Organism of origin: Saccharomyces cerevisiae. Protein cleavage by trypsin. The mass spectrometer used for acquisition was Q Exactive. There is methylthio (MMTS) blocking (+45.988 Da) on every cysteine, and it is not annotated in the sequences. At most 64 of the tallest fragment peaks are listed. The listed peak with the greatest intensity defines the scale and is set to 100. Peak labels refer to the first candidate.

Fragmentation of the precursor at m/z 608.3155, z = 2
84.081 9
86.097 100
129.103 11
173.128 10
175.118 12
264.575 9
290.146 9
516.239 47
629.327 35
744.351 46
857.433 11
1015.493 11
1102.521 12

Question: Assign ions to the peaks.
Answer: immonium L/I at 86.097, a2 at 173.128, y1 at 175.118, y2 at 290.146, y4 at 516.239, y5 at 629.327, y6 at 744.351, y7 at 857.433, y9 at 1015.493, y10 at 1102.521

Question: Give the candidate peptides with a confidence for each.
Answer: ISGTIDIPEDR (prob. 99%)

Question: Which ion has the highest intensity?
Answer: The ion immonium L/I gives the peak at m/z 86.097; it corresponds to the immonium ion of leucine or isoleucine.

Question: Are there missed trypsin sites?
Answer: Missed cleavages: none.

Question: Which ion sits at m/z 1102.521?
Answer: The ion y10 gives the peak at m/z 1102.521; it corresponds to the last 10 residues (SGTIDIPEDR), charge 1+.